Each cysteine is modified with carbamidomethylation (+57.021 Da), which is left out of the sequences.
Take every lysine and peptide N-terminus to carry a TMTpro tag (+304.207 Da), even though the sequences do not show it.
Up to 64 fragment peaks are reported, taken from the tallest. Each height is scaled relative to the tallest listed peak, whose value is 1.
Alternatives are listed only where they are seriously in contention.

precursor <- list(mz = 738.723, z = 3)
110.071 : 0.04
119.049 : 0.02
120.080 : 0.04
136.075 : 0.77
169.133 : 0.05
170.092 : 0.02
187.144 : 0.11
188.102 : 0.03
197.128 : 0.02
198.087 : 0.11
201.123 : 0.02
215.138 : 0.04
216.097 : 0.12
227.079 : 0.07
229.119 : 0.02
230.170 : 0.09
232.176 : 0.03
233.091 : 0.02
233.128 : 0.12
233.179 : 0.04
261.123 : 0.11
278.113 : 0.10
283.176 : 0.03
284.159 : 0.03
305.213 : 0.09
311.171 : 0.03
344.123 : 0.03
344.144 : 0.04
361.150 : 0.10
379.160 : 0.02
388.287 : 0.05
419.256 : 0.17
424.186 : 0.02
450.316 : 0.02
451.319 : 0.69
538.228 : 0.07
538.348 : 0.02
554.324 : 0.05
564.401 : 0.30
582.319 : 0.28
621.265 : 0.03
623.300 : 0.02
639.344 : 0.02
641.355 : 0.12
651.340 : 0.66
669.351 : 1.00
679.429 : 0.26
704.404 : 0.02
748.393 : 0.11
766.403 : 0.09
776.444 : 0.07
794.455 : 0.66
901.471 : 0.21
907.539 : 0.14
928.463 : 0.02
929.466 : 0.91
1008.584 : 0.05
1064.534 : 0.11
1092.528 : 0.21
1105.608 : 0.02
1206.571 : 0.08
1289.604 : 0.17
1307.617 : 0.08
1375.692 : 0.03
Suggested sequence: NYSPYYNTIDDLK 99%
Protein: Keratin, type I cytoskeletal 9 (KRT9, P35527) | Precursor neutral mass: 2213.147 Da
Fragment matches: 669.35 -> b3, 929.47 -> b5, 136.08 -> immonium Y, 451.32 -> y1, 794.46 -> y4, 651.34 -> b3-H2O, 564.40 -> y2, 582.32 -> b2, 679.43 -> y3, 1092.53 -> b6, 901.47 -> a5, 419.26 -> b1, 1289.60 -> b8-H2O, 907.54 -> y5, 216.10 -> internal NT, 641.36 -> a3, 233.13 -> internal PY-CO, 748.39 -> b4-H2O, 187.14 -> internal TI-CO, 261.12 -> internal PY, 1064.53 -> a6, 198.09 -> internal NT-H2O, 278.11 -> internal YN, 361.15 -> internal YNT-H2O, 305.21 -> tag ion, 766.40 -> b4, 1206.57 -> b7, 1307.62 -> b8, 776.44 -> y4-H2O, 538.23 -> internal PYYN, 554.32 -> a2, 1008.58 -> y6, 215.14 -> internal TI, 344.14 -> internal IDD, 188.10 -> internal NT-CO, 379.16 -> internal YNT, 424.19 -> internal PYY, 229.12 -> internal ID, 197.13 -> internal TI-H2O, 201.12 -> internal ID-CO, 1105.61 -> y7-NH3

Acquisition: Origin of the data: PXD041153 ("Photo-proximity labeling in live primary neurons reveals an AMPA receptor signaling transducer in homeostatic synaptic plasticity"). Species sampled: Rattus norvegicus. Recorded for this sample: material: primary neurons. Enzyme: trypsin. Instrument of acquisition: Orbitrap Exploris 480. Where isotope peaks gave a fragment's charge, it was converted to its singly charged m/z.